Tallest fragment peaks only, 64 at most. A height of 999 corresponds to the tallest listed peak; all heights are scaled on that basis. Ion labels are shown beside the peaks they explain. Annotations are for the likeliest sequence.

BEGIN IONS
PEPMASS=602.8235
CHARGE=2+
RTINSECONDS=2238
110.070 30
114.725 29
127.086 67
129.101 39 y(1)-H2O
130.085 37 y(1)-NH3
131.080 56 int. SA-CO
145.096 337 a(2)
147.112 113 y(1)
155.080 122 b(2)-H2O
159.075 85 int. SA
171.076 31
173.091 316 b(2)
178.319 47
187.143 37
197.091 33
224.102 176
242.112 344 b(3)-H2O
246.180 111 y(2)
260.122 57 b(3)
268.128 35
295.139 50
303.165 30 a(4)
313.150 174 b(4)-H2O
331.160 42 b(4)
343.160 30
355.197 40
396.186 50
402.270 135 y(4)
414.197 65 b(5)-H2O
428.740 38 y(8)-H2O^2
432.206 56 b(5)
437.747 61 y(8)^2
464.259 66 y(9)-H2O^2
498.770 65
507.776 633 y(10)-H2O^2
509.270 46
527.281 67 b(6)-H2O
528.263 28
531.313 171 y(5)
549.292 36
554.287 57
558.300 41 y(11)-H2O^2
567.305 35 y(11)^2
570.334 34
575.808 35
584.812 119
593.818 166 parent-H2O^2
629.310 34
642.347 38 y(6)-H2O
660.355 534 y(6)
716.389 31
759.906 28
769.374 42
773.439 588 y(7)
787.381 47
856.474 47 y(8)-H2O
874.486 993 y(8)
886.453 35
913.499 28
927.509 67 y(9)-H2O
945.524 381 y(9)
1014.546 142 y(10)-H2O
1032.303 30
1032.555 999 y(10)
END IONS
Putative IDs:
1) ATSATLEEGVVK (almost certain)
Mods: none
Monoisotopic mass: 1203.6347 Da
Precursor mass error: -1.9 ppm
Matched intensity: 84%
Bond coverage: 10 of 11
Protein match: Nrap protein-domain containing protein (FGENESH: predicted gene_2.164, A0A0K3C608)
Precursor neutral mass: 1203.632 Da

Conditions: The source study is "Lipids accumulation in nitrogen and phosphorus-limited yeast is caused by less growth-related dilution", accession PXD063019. Organisms in this study: Yarrowia lipolytica and Rhodotorula toruloides. Protease: trypsin. The technique used to fragment the peptides was HCD.